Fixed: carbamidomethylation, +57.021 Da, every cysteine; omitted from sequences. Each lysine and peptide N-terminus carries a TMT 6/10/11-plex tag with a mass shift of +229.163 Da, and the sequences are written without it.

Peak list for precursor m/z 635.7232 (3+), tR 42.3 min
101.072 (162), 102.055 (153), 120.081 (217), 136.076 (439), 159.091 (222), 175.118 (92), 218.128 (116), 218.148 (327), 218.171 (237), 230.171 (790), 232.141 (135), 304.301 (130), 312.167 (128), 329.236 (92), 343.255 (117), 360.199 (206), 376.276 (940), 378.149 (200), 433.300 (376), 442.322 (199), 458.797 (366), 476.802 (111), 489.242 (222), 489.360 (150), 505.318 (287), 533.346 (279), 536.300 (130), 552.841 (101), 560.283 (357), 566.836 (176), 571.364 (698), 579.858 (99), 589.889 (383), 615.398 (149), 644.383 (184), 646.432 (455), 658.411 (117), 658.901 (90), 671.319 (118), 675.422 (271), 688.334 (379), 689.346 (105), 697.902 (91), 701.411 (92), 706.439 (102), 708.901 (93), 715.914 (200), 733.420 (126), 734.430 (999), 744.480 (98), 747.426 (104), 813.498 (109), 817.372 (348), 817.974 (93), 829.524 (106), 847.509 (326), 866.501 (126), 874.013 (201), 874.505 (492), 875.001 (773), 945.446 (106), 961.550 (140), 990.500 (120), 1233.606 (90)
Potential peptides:
1. IKSEIEEELK 0.90
Formula: C77[13C]12H152N15[15N]3O26
Calculated mass: 1904.1439 Da
Precursor mass error: +2.0 ppm
Explained intensity: 19%
Measured neutral mass: 1904.148 Da
Stretches of unproven order: K2-E4, I5-E6
What each peak is:
101.072 162 ?
102.055 153 imm E
120.081 217 ?
136.076 439 ?
159.091 222 ?
175.118 92 ?
218.128 116 ?
218.148 327 ?
218.171 237 ?
230.171 790 whole tag
232.141 135 ?
304.301 130 ?
312.167 128 ?
329.236 92 ?
343.255 117 b1
360.199 206 ?
376.276 940 y1
378.149 200 ?
433.300 376 ?
442.322 199 ?
458.797 366 b4 2+
476.802 111 ?
489.242 222 ?
489.360 150 y2
505.318 287 ?
533.346 279 ?
536.300 130 ?
552.841 101 ?
560.283 357 ?
566.836 176 ?
571.364 698 ?
579.858 99 b6 2+
589.889 383 ?
615.398 149 ?
644.383 184 b7 2+
646.432 455 ?
658.411 117 ?
658.901 90 ?
671.319 118 ?
675.422 271 ?
688.334 379 ?
689.346 105 ?
697.902 91 ?
701.411 92 ?
706.439 102 ?
708.901 93 b8 2+
715.914 200 ?
733.420 126 ?
734.430 999 ?
744.480 98 ?
747.426 104 ?
813.498 109 ?
817.372 348 ?
817.974 93 ?
829.524 106 ?
847.509 326 ?
866.501 126 ?
874.013 201 ?
874.505 492 ?
875.001 773 ?
945.446 106 ?
961.550 140 ?
990.500 120 ?
1233.606 90 ?

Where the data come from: The origin of the sample is Rattus norvegicus. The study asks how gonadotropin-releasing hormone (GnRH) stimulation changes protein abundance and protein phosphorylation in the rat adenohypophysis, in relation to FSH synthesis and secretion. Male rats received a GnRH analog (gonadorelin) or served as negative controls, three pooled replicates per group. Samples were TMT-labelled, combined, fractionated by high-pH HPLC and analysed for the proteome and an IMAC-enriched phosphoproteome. Sample details: material: adenohypophysis; multiplexed conditions: negative control and GnRH (gonadorelin) treated. Protease for the digest: trypsin. MS instrument: Q Exactive HF | fragmentation: HCD.